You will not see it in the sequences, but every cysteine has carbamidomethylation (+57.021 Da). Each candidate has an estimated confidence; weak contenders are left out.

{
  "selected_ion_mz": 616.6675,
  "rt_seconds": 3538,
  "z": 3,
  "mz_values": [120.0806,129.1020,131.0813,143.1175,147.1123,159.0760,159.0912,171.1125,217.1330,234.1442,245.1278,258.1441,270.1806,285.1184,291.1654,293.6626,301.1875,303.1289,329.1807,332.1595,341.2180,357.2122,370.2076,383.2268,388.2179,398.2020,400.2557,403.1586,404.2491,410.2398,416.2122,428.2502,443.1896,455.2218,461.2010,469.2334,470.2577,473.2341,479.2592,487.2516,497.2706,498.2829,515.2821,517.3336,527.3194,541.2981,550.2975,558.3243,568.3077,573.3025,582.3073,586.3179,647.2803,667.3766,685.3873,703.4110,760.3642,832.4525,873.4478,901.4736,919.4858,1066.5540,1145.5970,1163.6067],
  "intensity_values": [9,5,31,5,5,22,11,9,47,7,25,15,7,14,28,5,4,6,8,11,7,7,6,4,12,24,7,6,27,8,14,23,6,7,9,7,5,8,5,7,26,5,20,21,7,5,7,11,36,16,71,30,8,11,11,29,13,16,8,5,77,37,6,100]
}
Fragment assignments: y1 +K at 147.1123; y2 +S at 234.1442; y3 +G at 291.1654; y4 +L at 404.2491; y5 +L at 517.3336; y6 +W at 703.4110; y7 +E at 832.4525; y8 +S at 919.4858; y9 +F at 1066.5540; y10 +P at 1163.6067; y10(2+) at 582.3073; b2 +SA at 159.0760; b4 +SG at 303.1289; b5 +I at 416.2122; b6 +V at 515.2821; b7 +A at 586.3179; b8 +V at 685.3873; y1-H2O at 129.1020; y8-H2O at 901.4736; y10-H2O(2+) at 573.3025; b4-H2O at 285.1184; b5-H2O at 398.2020; b6-H2O at 497.2706; b7-H2O at 568.3077; b8-H2O at 667.3766; a2 at 131.0813; a5 at 388.2179; a7 at 558.3243; internal-GI-CO at 143.1175; internal-GI at 171.1125; internal-PF-CO at 217.1330; internal-PF at 245.1278; internal-SGI at 258.1441; internal-GIV at 270.1806; internal-ASGI at 329.1807; internal-PFS at 332.1595; internal-GIVA at 341.2180; internal-SGIV at 357.2122; internal-SEW at 403.1586; internal-PFSE at 461.2010; internal-PFSEW at 647.2803; internal-PFSEWL at 760.3642; imm(F) at 120.0806; imm(W) at 159.0912
Putative IDs:
1. SASGIVAVPFSEWLLGSK (0.99)
Protein: Nuclear receptor coactivator 4 (NCOA4, Q13772)
Species: Homo sapiens
Observed mass: 1846.981 Da
Residues whose order the peaks leave open: S1-A2, S3-G4

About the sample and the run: Sample organism: Homo sapiens. Enzyme: trypsin. Ions fragmented via HCD.